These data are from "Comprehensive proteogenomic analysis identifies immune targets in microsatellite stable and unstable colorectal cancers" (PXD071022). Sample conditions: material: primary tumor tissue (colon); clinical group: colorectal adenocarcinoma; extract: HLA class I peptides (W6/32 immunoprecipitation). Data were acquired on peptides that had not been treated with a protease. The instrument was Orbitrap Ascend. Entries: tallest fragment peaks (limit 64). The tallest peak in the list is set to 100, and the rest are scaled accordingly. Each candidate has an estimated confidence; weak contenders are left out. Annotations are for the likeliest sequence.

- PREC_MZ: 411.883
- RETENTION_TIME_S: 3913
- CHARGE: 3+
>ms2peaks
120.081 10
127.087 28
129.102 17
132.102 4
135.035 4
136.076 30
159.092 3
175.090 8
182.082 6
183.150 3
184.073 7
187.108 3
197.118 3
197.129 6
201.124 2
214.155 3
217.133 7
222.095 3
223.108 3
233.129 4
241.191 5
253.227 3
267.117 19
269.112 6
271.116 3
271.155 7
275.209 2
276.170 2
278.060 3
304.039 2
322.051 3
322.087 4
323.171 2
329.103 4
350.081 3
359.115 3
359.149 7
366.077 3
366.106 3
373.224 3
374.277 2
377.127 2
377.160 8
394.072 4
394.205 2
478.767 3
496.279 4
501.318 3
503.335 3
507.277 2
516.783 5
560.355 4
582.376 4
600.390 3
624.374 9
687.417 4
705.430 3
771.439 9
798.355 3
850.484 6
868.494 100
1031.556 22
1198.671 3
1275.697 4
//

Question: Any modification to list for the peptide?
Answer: None to report.

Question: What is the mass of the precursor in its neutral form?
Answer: By the relation M = (m/z − 1.00728) × 3, M is 1232.627 Da.

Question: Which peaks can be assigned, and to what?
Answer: 120.081 -> Imm-F; 136.076 -> Imm-Y; 175.090 -> a2; 182.082 -> y1; 187.108 -> int. VS; 269.112 -> y2; 276.170 -> int. FK; 373.224 -> int. PFK; 496.279 -> y4; 501.318 -> int. PFKK; 503.335 -> int. FKKV; 507.277 -> y8-H2O²⁺; 600.390 -> int. PFKKV; 624.374 -> y5; 687.417 -> int. PFKKVS; 771.439 -> y6; 850.484 -> y7-H2O; 868.494 -> y7; 1031.556 -> y8

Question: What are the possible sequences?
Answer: AMYPFKKVSY
Conf.: 99%
Alternative assignments: none